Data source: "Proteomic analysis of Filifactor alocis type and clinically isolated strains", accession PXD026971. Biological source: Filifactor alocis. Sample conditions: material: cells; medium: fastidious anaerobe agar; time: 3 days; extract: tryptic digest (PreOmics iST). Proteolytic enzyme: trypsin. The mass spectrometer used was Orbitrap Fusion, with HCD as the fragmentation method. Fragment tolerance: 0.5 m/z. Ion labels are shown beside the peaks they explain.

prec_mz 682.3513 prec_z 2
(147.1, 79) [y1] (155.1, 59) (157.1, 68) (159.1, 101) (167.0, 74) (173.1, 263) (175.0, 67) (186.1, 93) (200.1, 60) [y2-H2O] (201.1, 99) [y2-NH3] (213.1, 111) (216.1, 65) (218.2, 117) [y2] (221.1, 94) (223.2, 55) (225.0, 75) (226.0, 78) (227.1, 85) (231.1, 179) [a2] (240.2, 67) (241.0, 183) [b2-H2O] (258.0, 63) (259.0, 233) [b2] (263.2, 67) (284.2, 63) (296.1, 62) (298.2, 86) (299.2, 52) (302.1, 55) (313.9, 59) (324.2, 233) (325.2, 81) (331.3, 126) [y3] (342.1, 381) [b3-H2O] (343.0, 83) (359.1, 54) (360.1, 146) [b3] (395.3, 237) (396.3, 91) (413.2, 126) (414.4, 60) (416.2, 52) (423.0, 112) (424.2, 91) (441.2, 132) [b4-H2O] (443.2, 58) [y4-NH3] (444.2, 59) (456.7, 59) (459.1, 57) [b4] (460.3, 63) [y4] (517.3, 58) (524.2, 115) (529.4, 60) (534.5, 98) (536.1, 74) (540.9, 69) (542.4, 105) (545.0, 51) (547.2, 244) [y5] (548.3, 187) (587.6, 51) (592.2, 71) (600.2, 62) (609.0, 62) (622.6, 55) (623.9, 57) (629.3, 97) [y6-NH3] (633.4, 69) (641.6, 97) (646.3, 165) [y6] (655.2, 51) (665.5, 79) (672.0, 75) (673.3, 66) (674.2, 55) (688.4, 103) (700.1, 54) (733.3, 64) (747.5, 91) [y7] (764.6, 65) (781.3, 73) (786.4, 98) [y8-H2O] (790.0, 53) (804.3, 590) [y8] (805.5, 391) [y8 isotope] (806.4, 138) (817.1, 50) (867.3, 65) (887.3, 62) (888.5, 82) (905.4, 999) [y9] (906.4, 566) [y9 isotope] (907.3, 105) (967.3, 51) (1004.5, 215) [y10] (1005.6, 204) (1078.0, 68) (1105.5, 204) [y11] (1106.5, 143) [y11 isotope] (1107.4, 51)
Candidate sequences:
1. EETVTGTVSELAK	99%
PTMs: none | Molecular formula: C57H98N14O24 | Calculated monoisotopic mass: 1362.6878 Da | Backbone bonds with an ion: 11 of 12 | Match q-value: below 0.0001 | Taxon: Filifactor alocis | Order not shown by the fragments: none